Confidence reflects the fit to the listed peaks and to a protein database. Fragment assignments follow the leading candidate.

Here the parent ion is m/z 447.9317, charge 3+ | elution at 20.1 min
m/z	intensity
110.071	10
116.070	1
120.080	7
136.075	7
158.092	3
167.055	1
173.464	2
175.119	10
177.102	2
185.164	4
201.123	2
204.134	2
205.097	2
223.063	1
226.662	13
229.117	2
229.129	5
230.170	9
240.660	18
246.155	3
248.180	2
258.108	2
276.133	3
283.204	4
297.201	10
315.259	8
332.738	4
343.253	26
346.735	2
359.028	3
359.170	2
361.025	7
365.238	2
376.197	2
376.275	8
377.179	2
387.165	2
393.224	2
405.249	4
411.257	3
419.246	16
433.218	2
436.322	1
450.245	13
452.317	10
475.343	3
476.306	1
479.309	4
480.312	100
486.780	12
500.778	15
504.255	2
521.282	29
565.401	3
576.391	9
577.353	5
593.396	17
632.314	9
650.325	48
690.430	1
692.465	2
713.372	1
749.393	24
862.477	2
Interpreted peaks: 175.119 is y1 +R, 246.155 is y2 +A, 393.224 is y3 +F, 450.245 is y4 +G, 521.282 is y5 +A, 650.325 is y6 +E, 749.393 is y7 +V, 862.477 is y8 +L, 343.253 is b1 +(+229.16)-I, 480.312 is b2 +H, 240.660 is b2^2, 593.396 is b3 +L, 297.201 is b3^2, 692.465 is b4 +V, 346.735 is b4^2, 411.257 is b5^2 +E, 158.092 is y1-NH3, 229.129 is y2-NH3, 376.197 is y3-NH3, 433.218 is y4-NH3, 504.255 is y5-NH3, 632.314 is y6-H2O, 315.259 is a1, 452.317 is a2, 565.401 is a3, 177.102 is internal-GF-CO, 201.123 is internal-VE-CO, 205.097 is internal-GF, 229.117 is internal-VE, 258.108 is internal-EAG, 276.133 is internal-AGF, 110.071 is imm(H), 120.080 is imm(F), 230.170 is cleaved tag
Assignment: (+229.16)-IHLVEAGFAR
Probability: 99%
Mods: a TMT 6/10/11-plex tag on the N-terminus; Share of listed intensity explained: 74%; Cleavages seen: 9 of 9; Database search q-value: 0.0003; Protein match: Phenol 2-monooxygenase-like protein (CTHT_0016100, G0S261); Position in protein: 347-356; Precursor neutral mass: 1340.773 Da

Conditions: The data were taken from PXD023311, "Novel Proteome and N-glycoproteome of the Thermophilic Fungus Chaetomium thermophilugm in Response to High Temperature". Material from Thermochaetoides thermophila was analysed. Experimental condition: strain: CGMCC 3.17990; material: mycelium; medium: CCM medium; time: 3 days growth; temperature: 30, 50 and 55 °C mixed in one TMT set; fraction: 18. For digestion, trypsin was used. The instrument in this experiment was Q Exactive Plus; ions were fragmented by HCD.